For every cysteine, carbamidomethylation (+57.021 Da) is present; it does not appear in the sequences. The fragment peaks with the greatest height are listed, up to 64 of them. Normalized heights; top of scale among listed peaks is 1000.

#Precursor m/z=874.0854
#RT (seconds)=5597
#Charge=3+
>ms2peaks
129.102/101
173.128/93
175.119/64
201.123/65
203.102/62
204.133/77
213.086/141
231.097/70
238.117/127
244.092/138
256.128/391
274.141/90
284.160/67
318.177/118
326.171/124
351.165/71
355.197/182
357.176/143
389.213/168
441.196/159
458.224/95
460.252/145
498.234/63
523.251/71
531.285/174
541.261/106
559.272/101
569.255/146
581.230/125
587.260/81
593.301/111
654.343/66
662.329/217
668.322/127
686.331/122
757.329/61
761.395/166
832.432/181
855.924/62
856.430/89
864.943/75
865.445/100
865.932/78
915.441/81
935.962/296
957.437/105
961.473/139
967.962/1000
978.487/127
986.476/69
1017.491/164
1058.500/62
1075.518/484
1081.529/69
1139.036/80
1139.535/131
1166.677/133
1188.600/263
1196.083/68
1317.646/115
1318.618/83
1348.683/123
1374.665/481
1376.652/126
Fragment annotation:
y1: 175.119
a2: 203.102
b2-H2O: 213.086
b2: 231.097
internal ADG: 244.092
b3-H2O: 326.171
internal LDQ: 357.176
b4-H2O: 441.196
internal TLDQ: 458.224
b5-H2O: 569.255
b5: 587.260
b6-H2O: 668.322
b6: 686.331
y17-CH4SO++: 935.962
y9-NH3: 961.473
y17++: 967.962
y9: 978.487
y18++: 1017.491
y10-H2O: 1075.518
y19++: 1081.529
y20++: 1139.036
y20++ 13C: 1139.535
Likeliest peptide: ETLDQVPEQYRPADGM(ox)WTGIAAR (90%)
Molecular formula: C113H174N32O38S | Calculated mass: 2619.2388 Da | Precursor error: -1.7 ppm | Explained intensity: 43% | Cleavages seen: 7 of 22 | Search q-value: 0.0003 | Protein match: Iron(III)-binding periplasmic protein (fbpA, Q1MAH1) | Precursor neutral mass: 2619.234 Da
Likely interfering peptide: ATTVGEINEAVMAAANGK, charge 2, m/z 873.93; its peaks: y2 204.133, b3 274.141, y3 318.177, y4 389.213, y5 460.252, y6 531.285, b6 559.272, y7 662.329, y8 761.395, y9 832.432, b9 915.441, b10 986.476, y12 1188.600, y13 1317.646, y14 1374.665

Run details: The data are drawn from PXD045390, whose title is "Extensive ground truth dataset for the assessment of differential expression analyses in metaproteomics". The protease used was trypsin. Spectra from Orbitrap Exploris 480, fragmentation method HCD.